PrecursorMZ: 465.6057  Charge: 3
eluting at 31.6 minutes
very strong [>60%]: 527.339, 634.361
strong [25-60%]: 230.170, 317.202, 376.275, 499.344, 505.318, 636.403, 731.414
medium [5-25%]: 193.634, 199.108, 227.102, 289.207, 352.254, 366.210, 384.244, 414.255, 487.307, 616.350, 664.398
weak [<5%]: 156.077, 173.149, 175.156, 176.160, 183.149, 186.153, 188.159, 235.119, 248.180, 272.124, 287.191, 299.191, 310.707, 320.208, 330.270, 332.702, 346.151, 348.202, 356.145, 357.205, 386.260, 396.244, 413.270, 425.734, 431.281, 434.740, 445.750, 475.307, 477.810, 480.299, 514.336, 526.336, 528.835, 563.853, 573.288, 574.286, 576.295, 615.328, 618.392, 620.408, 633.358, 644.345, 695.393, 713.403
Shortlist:
#1 (+229.16)-SPLHPEEK(+229.16): 0.99
Modified residues: a TMT 6/10/11-plex tag on the N-terminus and a TMT 6/10/11-plex tag on K8 | Error: -1.3 ppm | Residues the ladder does not order: none
Peak assignments:
ion	m/z
y(1) +K(+229.16)	376.28
y(2) +E	505.32
y(3) +E	634.36
y(4) +P	731.41
y(4)(2+)	366.21
y(5)(2+) +H	434.74
b(1) +(+229.16)-S	317.20
b(2) +P	414.26
b(3) +L	527.34
b(4) +H	664.40
b(4)(2+)	332.70
b(6)(2+) +PE	445.75
y(2)-H2O	487.31
y(3)-H2O	616.35
y(4)-H2O	713.40
y(4)-H2O(2+)	357.21
y(5)-H2O(2+)	425.73
b(2)-H2O	396.24
a(1)	289.21
a(2)	386.26
a(3)	499.34
a(4)	636.40
internal PE-CO	199.11
internal PE	227.10
internal HP	235.12
internal PLH	348.20
internal PEE	356.15
intact tag	230.17

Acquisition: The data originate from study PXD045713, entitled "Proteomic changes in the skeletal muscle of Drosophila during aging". Source species: Drosophila melanogaster. The sample: run type: fraction series; strain: w1118; material: thorax (skeletal muscle), male; mixed conditions: age 1 week and 8 weeks; fraction: 1. The peptides result from digestion with trypsin. Data were collected with HCD fragmentation on Orbitrap Fusion.